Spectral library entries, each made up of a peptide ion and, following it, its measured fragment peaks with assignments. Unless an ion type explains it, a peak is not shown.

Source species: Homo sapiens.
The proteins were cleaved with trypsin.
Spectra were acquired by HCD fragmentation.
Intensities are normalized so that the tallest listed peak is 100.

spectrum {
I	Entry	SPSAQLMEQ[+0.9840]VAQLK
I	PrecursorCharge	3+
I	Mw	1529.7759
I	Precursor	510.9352
M/Z & INTENSITY [%] & annotation \\
129.103 & 37 & y1-18 \\
130.087 & 10 & y1-17 \\
147.113 & 26 & y1 \\
185.093 & 8 & b2 \\
260.198 & 41 & y2 \\
299.173 & 19 & int VAQ \\
313.188 & 8 & int AQL \\
325.152 & 8 & b4-18 \\
370.247 & 17 & y3-18 \\
371.231 & 9 & y3-17 \\
384.189 & 17 & int PSAQ \\
388.258 & 10 & y3 \\
453.213 & 10 & b5-18 \\
459.295 & 94 & y4 \\
471.223 & 71 & b5 \\
556.311 & 21 & a6 \\
558.363 & 65 & y5 \\
566.299 & 37 & b6-18 \\
584.306 & 100 & b6 \\
687.407 & 66 & y6 \\
715.350 & 9 & b7 \\
798.438 & 23 & y7-18 \\
816.448 & 74 & y7 \\
844.385 & 15 & b8 \\
947.489 & 7 & y8 \\
973.437 & 7 & b9 \\
}
Confidence: high, 99%

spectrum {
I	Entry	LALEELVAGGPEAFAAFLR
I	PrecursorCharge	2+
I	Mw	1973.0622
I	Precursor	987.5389
M/Z & INTENSITY [%] & annotation \\
101.071 & 6 & int AG-28 \\
120.081 & 37 & Imm-F \\
129.066 & 5 & int AG \\
157.133 & 5 & a2 \\
175.119 & 21 & y1 \\
185.128 & 16 & b2 \\
215.139 & 6 & int LE-28 \\
225.123 & 7 & int LE-18 \\
228.134 & 4 & int VAG \\
243.134 & 15 & int LE \\
259.092 & 12 & int EE \\
261.159 & 3 & int FL \\
288.203 & 6 & y2 \\
290.148 & 3 & int AFA \\
298.212 & 8 & b3 \\
314.171 & 8 & int ALE \\
354.165 & 5 & int LEE-18 \\
372.176 & 23 & int LEE \\
399.259 & 3 & a4 \\
409.244 & 5 & b4-18 \\
427.255 & 9 & b4 \\
435.272 & 5 & y3 \\
443.213 & 15 & int ALEE \\
485.260 & 7 & int LEEL \\
506.311 & 5 & y4 \\
511.276 & 4 & y9^2 \\
528.302 & 8 & a5 \\
538.287 & 6 & b5-18 \\
556.297 & 31 & b5 \\
577.346 & 4 & y5 \\
641.387 & 8 & a6 \\
669.382 & 16 & b6 \\
724.415 & 7 & y6 \\
768.452 & 8 & b7 \\
795.452 & 7 & y7 \\
1021.547 & 27 & y9 \\
1078.568 & 29 & y10 \\
1135.590 & 87 & y11 \\
1206.627 & 100 & y12 \\
1305.696 & 43 & y13 \\
1418.781 & 14 & y14 \\
1547.821 & 7 & y15 \\
}
Confidence: high, 99%

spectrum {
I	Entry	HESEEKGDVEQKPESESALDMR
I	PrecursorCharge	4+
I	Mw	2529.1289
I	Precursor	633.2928
M/Z & INTENSITY [%] & annotation \\
101.072 & 5 & Imm-Q \\
102.056 & 10 & Imm-E \\
104.054 & 9 & Imm-M \\
110.072 & 52 & Imm-H \\
175.120 & 6 & y1 \\
239.115 & 6 & a2 \\
249.101 & 5 & b2-18 \\
267.111 & 30 & b2 \\
306.161 & 100 & y2 \\
421.187 & 6 & y3 \\
456.688 & 8 & b8^2 \\
483.185 & 8 & b4 \\
567.758 & 9 & y10^2 \\
612.226 & 19 & b5 \\
692.344 & 9 & y6 \\
821.380 & 6 & y7 \\
887.403 & 7 & y16-17^2 \\
908.425 & 6 & y8 \\
1134.501 & 33 & y10 \\
}
Confidence: high, 99%